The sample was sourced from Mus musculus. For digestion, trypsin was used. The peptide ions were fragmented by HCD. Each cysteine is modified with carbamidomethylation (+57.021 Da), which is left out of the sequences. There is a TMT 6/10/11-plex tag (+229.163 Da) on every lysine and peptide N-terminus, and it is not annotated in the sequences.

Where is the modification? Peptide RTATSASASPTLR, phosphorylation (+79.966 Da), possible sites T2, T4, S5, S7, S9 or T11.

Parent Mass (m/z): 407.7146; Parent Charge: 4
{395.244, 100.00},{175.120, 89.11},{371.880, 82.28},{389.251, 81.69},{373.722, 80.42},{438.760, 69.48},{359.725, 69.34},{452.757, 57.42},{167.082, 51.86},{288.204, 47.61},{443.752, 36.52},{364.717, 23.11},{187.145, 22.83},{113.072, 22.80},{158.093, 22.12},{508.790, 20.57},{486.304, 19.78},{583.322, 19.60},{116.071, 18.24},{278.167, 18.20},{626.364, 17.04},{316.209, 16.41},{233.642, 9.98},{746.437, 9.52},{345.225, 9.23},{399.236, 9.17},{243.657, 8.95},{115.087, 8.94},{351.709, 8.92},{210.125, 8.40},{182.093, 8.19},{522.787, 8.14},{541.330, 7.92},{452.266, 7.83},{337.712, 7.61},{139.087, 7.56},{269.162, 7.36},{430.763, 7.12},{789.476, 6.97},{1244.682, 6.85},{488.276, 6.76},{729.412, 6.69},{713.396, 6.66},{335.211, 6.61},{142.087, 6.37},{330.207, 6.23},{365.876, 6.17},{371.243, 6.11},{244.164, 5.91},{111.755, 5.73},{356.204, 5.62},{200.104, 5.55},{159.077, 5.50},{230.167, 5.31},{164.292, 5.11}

Evidence: b_7^2 at 452.757 and b_8^2 at 488.276. Fits S9. Does not fit S7. Looking at y_4^2 at 243.657, y_3 at 389.251 and y_4 at 486.304, the match is with S9, not with T11. b_5^2 at 373.722, b_7^2 at 452.757 and b_5 at 746.437 can be matched with the modification on S9, but not with it on S5. Position of the modification: S9. Written out: RTATSASAS(ph)PTLR.

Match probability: 99%
Fragment annotation:
| m/z | ion |
|---|---|
| 158.093 | y_1-17 |
| 159.077 | internal-SA |
| 175.120 | y_1 |
| 243.657 | y_4^2 |
| 244.164 | b_2^2 |
| 278.167 | y_5-98^2 |
| 288.204 | y_2 |
| 330.207 | b_4^2 |
| 364.717 | b_5-18^2 |
| 371.243 | y_3-18 |
| 373.722 | b_5^2 |
| 389.251 | y_3 |
| 443.752 | b_7-18^2 |
| 452.757 | b_7^2 |
| 486.304 | y_4 |
| 488.276 | b_8^2 |
| 522.787 | b_9-98^2 |
| 541.330 | b_3-17 |
| 626.364 | y_6-98 |
| 713.396 | y_7-98 |
| 729.412 | b_5-17 |
| 746.437 | b_5 |